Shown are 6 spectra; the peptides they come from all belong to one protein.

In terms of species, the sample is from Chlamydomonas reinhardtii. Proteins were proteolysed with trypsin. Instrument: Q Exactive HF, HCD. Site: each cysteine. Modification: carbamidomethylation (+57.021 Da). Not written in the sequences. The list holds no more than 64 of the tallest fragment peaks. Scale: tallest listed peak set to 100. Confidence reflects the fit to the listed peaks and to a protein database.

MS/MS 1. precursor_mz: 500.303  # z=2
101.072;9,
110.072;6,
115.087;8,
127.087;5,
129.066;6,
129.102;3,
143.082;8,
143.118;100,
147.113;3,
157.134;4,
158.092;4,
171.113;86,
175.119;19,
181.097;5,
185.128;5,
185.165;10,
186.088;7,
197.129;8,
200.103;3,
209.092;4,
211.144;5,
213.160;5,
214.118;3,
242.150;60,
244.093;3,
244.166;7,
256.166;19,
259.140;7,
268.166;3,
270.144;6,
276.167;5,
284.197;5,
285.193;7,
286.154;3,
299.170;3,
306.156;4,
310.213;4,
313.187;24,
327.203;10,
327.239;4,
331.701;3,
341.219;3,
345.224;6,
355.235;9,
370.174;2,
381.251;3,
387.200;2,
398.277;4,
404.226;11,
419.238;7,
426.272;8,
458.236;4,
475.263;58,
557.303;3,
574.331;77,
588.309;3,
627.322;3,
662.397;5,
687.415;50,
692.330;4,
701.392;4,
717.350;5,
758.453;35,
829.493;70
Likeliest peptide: AVAALVAQTR (confident)
Explained peaks: 101.072: imm Q; 115.087: int. AA-CO; 143.082: int. AA; 143.118: a2; 157.134: int. AL-CO; 158.092: y1-NH3; 171.113: b2; 175.119: y1; 185.128: int. AL; 185.165: int. LV-CO; 200.103: int. AQ; 213.160: int. LV; 242.150: b3; 256.166: int. AAL; 259.140: y2-NH3; 276.167: y2; 284.197: int. ALV; 285.193: a4; 299.170: int. VAQ; 313.187: b4; 355.235: int. VAAL; 387.200: y3-NH3; 398.277: a5; 404.226: y3; 426.272: b5; 458.236: y4-NH3; 475.263: y4; 557.303: y5-NH3; 574.331: y5; 687.415: y6; 758.453: y7; 829.493: y8

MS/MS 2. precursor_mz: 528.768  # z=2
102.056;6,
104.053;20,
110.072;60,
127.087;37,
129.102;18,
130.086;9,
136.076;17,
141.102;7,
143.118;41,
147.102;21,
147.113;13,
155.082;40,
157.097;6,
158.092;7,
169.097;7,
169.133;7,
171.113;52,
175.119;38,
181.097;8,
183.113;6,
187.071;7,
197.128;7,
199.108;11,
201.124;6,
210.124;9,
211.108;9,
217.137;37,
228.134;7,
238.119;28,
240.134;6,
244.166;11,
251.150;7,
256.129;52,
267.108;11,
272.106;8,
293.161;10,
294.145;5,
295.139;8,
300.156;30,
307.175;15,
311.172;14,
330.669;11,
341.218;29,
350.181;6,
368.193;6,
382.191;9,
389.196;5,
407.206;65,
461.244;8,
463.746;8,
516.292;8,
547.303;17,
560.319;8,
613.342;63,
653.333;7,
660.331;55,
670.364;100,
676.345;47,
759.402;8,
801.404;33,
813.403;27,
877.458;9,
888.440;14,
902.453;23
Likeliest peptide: GPTMGPGGGGLR (confident)
Explained peaks: 104.053: imm M; 127.087: a2; 155.082: b2; 158.092: y1-NH3; 175.119: y1; 228.134: a3; 238.119: b3-H2O; 256.129: b3; 307.175: y7^2+; 516.292: y6; 613.342: y7; 653.333: y8-NH3; 670.364: y8; 801.404: y9; 902.453: y10
Looks chimeric with: MLHEQLMR/2 at m/z 529.27, with 382.191: b3; 547.303: y4; 676.345: y5; 813.403: y6

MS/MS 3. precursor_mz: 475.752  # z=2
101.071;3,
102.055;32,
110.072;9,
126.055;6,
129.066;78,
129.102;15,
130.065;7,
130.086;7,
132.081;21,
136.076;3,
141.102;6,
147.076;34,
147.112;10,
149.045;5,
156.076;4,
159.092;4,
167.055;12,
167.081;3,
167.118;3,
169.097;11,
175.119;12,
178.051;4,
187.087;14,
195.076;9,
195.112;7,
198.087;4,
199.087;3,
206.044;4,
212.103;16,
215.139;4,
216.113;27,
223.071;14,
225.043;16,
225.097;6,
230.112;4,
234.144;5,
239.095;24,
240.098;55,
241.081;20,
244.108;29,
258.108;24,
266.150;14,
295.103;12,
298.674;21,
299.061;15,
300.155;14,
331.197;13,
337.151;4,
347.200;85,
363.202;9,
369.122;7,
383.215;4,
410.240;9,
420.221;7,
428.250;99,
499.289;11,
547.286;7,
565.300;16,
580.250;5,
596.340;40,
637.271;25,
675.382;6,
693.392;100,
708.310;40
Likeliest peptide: EQPPAPPSK (confident)
Explained peaks: 101.071: imm Q; 102.055: a1; 129.102: y1-H2O; 130.086: y1-NH3; 141.102: int. PA-CO; 147.112: y1; 167.118: int. PP-CO; 169.097: int. PA; 195.112: int. PP; 230.112: a2; 234.144: y2; 240.098: b2-H2O; 241.081: b2-NH3; 258.108: b2; 266.150: int. PPA; 298.674: y6^2+; 331.197: y3; 337.151: b3-H2O; 347.200: y7^2+; 363.202: int. PPAP; 410.240: y4-H2O; 428.250: y4; 499.289: y5; 547.286: int. PPAPPS; 596.340: y6; 675.382: y7-H2O; 693.392: y7

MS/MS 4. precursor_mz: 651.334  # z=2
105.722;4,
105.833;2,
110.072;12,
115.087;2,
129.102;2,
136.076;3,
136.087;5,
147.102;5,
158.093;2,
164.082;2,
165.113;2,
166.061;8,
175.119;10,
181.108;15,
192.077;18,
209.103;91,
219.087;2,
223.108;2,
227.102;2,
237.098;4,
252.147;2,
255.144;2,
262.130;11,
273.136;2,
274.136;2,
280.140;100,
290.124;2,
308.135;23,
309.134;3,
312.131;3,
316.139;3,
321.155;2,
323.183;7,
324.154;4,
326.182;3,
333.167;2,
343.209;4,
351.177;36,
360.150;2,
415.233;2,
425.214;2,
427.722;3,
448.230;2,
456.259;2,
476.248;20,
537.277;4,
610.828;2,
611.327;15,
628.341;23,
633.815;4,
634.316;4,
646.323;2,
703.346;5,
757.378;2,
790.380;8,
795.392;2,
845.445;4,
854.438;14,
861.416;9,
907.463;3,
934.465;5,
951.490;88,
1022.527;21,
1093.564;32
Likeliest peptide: AHAAPPEPSTPAR (confident)
Explained peaks: 110.072: imm H; 158.093: y1-NH3; 175.119: y1; 181.108: a2; 209.103: b2; 227.102: int. PE; 252.147: a3; 262.130: b3-H2O; 280.140: b3; 323.183: a4; 324.154: int. PPE; 326.182: y3-NH3; 333.167: b4-H2O; 343.209: y3; 351.177: b4; 427.722: y8^2+; 448.230: b5; 476.248: y9^2+; 628.341: y6; 757.378: y7; 854.438: y8; 934.465: y9-NH3; 951.490: y9; 1022.527: y10; 1093.564: y11

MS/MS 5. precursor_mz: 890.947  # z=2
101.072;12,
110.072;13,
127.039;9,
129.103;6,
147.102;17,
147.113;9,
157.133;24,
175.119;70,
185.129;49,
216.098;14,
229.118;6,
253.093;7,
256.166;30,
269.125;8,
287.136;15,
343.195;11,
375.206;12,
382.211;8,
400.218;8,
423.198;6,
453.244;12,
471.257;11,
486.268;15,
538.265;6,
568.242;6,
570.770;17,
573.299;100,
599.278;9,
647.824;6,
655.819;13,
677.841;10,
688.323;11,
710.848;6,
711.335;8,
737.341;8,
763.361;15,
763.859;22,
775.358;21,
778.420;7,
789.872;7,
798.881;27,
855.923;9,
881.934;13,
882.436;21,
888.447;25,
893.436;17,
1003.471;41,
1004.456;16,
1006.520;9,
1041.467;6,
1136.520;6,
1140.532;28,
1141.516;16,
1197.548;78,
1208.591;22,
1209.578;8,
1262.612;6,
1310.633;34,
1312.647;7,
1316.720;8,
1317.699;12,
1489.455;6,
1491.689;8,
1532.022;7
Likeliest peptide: ALASQLGHDLSDSPVDR (confident)
Explained peaks: 101.072: imm Q; 110.072: imm H; 157.133: a2; 175.119: y1; 185.129: b2; 216.098: int. SQ; 229.118: int. DL; 253.093: int. HD; 256.166: b3; 269.125: int. ASQ-H2O; 287.136: int. ASQ; 343.195: b4; 400.218: int. LASQ; 423.198: int. LGHD; 453.244: b5-H2O; 471.257: b5; 486.268: y4; 570.770: y10^2+; 573.299: y5; 599.278: y11^2+; 655.819: y12^2+; 688.323: y6; 710.848: y13-H2O^2+; 711.335: y13-NH3^2+; 763.361: y14^2+; 763.859: y14^2+ isotope; 775.358: y7; 778.420: b8; 789.872: y15-H2O^2+; 798.881: y15^2+; 881.934: prec-H2O^2+; 882.436: prec-NH3^2+; 888.447: y8; 1003.471: y9; 1140.532: y10; 1197.548: y11; 1208.591: b12; 1310.633: y12

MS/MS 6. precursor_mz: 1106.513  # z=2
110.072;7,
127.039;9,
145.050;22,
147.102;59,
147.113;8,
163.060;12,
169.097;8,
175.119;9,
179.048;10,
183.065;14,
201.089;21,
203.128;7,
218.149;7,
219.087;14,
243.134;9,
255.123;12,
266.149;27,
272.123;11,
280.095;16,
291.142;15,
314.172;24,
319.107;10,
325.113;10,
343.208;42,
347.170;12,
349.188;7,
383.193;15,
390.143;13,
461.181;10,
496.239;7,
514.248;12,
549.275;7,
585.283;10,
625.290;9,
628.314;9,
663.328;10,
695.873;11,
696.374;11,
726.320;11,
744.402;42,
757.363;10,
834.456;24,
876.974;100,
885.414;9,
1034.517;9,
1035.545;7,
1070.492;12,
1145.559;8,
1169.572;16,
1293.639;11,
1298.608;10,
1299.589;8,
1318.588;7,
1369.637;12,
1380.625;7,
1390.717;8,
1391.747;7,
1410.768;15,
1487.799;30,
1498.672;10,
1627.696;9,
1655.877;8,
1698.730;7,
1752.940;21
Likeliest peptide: AELEAAEEAEVNAQHAAEMAK (confident)
Explained peaks: 110.072: imm H; 147.113: y1; 201.089: b2; 218.149: y2; 272.123: int. EAA; 314.172: b3; 349.188: y3; 496.239: b5-H2O; 514.248: b5; 549.275: y5; 585.283: b6; 757.363: y7; 885.414: y8; 1070.492: y10; 1169.572: y11; 1298.608: y12; 1369.637: y13; 1498.672: y14

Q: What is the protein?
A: Uncharacterized protein (CHLRE_09g387912v5, A0A2K3DDV8).

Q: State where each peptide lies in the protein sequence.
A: GPTMGPGGGGLR (76-87), AVAALVAQTR (302-311), ALASQLGHDLSDSPVDR (412-428), AHAAPPEPSTPAR (585-597), EQPPAPPSK (608-616), AELEAAEEAEVNAQHAAEMAK (1466-1486).

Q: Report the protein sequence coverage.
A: The peptides include 82 of the 1492 residues of the protein (5%).